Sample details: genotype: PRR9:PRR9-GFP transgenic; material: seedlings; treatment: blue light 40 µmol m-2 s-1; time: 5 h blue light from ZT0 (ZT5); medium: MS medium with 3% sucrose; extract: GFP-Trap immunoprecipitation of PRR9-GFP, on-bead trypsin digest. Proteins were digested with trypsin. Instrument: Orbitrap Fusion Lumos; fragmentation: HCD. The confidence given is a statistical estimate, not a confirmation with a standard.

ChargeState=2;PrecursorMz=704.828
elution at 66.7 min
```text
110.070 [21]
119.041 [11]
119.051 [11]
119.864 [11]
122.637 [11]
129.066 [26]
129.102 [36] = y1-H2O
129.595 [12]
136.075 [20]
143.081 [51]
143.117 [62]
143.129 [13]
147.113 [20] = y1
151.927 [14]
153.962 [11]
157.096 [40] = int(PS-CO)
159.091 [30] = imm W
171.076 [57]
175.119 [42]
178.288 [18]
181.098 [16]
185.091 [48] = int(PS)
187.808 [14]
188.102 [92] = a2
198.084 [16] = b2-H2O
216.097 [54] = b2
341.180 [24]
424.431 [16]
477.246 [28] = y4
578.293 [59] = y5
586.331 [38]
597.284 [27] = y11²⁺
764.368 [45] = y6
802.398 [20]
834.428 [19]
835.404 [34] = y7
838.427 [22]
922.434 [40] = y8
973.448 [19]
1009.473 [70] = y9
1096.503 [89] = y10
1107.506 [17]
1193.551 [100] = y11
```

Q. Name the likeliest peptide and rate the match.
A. NTPSSSAWTSGWK (high)

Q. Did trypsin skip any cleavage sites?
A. No site was missed.

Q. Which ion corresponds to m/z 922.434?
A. That peak, m/z 922.434, is y8: the last 8 residues (SAWTSGWK), charge 1+.

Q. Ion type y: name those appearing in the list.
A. y1, y4, y5, y6, y7, y8, y9, y10 and y11.